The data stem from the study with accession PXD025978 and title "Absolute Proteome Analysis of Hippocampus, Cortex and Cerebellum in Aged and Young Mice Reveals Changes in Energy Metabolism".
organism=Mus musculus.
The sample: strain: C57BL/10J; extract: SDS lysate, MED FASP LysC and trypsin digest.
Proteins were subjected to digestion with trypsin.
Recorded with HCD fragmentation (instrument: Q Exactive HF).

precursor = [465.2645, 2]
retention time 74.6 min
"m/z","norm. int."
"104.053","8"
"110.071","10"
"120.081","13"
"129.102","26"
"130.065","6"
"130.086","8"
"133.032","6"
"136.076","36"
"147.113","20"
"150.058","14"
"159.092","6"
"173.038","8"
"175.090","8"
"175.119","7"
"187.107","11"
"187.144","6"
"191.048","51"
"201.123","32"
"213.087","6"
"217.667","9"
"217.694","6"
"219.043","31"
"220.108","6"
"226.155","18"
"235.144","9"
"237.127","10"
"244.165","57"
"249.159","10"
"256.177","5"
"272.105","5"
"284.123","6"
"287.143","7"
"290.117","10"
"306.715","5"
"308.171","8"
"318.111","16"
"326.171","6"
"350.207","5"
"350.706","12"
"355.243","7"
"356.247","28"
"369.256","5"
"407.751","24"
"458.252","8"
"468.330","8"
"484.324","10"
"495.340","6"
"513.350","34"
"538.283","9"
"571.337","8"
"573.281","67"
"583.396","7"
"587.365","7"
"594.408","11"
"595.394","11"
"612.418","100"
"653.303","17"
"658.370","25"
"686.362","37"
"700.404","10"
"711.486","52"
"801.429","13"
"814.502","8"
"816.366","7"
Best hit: DCVVRIPK
Match confidence: confident
Modifications: none
Precursor error: -2.1 ppm
Intensity explained: 64%
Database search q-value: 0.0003
Termini: one end was not made by the enzyme
Peak labels: y1-H2O = 129.10, y1-NH3 = 130.09, y1 = 147.11, a2 = 191.05, b2 = 219.04, y2-H2O = 226.16, y2 = 244.17, int(VR) = 256.18, b5++ = 287.14, a3 = 290.12, y5++ = 306.72, b3 = 318.11, int(VVR) = 355.24, y6++ = 356.25, y7++ = 407.75, int(CVVR) = 458.25, int(VVRI) = 468.33, y4-H2O = 495.34, y4 = 513.35, b5 = 573.28, y5-NH3 = 595.39, y5 = 612.42, a6 = 658.37, b6 = 686.36, y6 = 711.49, y7 = 814.50